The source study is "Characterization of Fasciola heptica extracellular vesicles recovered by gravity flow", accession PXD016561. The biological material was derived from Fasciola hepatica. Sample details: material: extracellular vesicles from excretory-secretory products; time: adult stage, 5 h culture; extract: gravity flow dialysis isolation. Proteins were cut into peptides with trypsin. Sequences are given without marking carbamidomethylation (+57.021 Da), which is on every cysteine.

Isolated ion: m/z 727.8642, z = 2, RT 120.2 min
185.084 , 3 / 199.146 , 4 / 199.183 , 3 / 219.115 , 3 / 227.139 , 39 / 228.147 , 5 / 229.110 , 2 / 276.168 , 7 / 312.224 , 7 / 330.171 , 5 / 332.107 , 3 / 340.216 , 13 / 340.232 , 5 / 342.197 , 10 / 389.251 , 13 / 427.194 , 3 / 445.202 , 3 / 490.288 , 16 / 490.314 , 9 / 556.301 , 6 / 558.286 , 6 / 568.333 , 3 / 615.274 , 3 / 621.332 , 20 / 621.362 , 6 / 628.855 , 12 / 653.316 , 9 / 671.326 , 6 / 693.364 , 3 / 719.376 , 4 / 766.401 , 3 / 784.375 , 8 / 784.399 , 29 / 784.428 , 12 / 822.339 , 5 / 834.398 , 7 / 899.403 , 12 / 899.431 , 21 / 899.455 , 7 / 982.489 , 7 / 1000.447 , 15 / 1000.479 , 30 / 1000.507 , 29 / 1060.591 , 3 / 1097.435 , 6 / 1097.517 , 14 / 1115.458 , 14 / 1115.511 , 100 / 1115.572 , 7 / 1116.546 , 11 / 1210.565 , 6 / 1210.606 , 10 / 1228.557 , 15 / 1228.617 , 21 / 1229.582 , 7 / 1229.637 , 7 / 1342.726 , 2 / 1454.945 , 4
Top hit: (+42.01)-AILDTDYMTLTR [99%]
Modified residues: acetylation on the N-terminus
Molecular formula: C63H103N15O22S
Calculated monoisotopic mass: 1453.7123 Da
Mass error: +1.1 ppm
Bonds covered: 8 of 11
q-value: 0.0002
Protein match: fructose-bisphosphatase (D915_007520, A0A4E0R676)
Species: Fasciola hepatica
Measured neutral mass: 1453.714 Da
Residues whose order the peaks leave open: A1-I2, M8-T9, T11-R12
Assignments: 199.15 is a2; 227.14 is b2; 276.17 is y2; 312.22 is a3; 332.11 is internal DTD; 389.25 is y3; 556.30 is b5; 621.33 is y5; 653.32 is b6-H2O; 671.33 is b6; 766.40 is y6-H2O; 784.40 is y6; 834.40 is b7; 899.43 is y7; 1000.48 is y8; 1115.51 is y9; 1210.57 is y10-H2O